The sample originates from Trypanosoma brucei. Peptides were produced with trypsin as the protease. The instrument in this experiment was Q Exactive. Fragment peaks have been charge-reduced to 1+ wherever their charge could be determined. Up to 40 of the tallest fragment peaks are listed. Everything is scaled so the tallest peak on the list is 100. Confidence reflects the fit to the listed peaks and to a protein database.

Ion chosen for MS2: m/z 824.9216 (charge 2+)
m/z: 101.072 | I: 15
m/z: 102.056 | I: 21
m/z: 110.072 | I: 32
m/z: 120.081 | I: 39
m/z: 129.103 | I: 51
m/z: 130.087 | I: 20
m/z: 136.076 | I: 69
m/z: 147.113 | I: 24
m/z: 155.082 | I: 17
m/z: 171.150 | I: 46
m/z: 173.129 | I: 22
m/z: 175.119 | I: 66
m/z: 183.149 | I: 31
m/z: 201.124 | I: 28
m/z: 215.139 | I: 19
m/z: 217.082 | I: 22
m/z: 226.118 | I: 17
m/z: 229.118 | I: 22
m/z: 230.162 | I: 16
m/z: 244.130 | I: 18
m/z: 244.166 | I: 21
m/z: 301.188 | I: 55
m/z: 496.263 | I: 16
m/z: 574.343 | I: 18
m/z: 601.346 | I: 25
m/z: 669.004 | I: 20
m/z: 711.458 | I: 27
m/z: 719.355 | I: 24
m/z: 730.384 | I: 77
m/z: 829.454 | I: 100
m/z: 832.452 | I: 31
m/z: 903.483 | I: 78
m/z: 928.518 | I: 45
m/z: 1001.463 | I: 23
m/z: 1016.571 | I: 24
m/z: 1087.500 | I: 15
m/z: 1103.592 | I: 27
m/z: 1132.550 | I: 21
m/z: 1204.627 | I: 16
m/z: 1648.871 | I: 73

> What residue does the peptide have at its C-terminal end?
Residue: lysine (K).

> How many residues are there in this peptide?
Residue count: 15.

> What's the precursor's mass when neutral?
M = (m/z − 1.00728) × 2 = 1647.829 Da.

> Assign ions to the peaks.
| m/z | ion |
|---|---|
| 147.11 | y1 |
| 719.36 | y6 |
| 832.45 | y7 |
| 903.48 | y8 |
| 1016.57 | y9 |
| 1103.59 | y10 |
| 1204.63 | y11 |
| 229.12 | b2 |
| 129.10 | y1-H2O |
| 130.09 | y1-NH3 |
| 201.12 | a2 |
| 102.06 | immonium E |

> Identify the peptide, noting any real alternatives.
LDDTTSLALNESLEK
Chance of being right: 0.90

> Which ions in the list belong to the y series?
y1, y6, y7, y8, y9, y10 and y11.

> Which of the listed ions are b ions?
b2.

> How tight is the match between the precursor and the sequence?
A theoretical m/z of 824.9174 puts the error at +5.1 ppm.

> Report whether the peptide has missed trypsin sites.
No.